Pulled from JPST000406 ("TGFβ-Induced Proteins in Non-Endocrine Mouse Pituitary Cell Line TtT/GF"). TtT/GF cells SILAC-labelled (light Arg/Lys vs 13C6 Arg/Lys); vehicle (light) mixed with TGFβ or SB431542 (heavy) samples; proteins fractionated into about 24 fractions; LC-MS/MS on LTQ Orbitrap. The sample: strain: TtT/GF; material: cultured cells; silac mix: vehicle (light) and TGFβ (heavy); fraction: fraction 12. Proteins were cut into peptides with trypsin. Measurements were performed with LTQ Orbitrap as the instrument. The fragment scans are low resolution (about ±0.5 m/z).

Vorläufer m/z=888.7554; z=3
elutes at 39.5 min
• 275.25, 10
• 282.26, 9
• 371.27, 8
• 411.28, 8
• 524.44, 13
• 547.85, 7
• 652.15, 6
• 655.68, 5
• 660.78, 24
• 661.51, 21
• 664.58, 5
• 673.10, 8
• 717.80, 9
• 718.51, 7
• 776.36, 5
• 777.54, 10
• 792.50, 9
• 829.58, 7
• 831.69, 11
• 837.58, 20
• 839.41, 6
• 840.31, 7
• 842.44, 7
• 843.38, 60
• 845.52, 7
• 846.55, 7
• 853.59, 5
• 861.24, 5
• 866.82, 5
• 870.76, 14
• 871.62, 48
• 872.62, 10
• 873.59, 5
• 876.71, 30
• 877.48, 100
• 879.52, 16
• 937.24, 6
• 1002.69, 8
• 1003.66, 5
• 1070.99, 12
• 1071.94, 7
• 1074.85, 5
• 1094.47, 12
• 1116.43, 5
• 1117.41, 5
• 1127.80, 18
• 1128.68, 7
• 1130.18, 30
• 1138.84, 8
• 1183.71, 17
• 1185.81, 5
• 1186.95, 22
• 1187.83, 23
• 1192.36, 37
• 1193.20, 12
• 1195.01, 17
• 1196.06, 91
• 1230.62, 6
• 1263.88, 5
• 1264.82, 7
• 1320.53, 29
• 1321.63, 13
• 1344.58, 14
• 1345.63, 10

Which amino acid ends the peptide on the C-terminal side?
That is arginine (R).

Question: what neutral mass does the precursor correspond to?
(m/z − 1.00728) × 3 = 2663.244 Da.

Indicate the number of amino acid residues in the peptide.
It contains 23 residues.

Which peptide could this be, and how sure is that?
HHNQSTAINLNNPESQSMHLETR(+6.02) (99%)

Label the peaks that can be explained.
b2: 275.25
y2: 282.26
b3-H2O: 371.27
y3: 411.28
y4: 524.44
y11++: 660.78
y5: 661.51
b12++: 673.10
y12++: 717.80
b7: 776.36
y6: 792.50
b15++: 829.58
y14++: 831.69
y22+++: 843.38
b8-H2O: 871.62
b8-H2O 13C: 872.62
y7: 879.52
b18++: 1002.69
b19++: 1070.99
y19++: 1074.85
y9: 1094.47
b10: 1116.43
b20++: 1127.80
y20++: 1138.84
b21++: 1192.36
y21++: 1196.06
b11: 1230.62
y11: 1320.53
y11 13C: 1321.63
b12: 1344.58
b12 13C: 1345.63

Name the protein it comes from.
Eukaryotic translation initiation factor 3 subunit A (Eif3a, P23116), residues 211 to 233.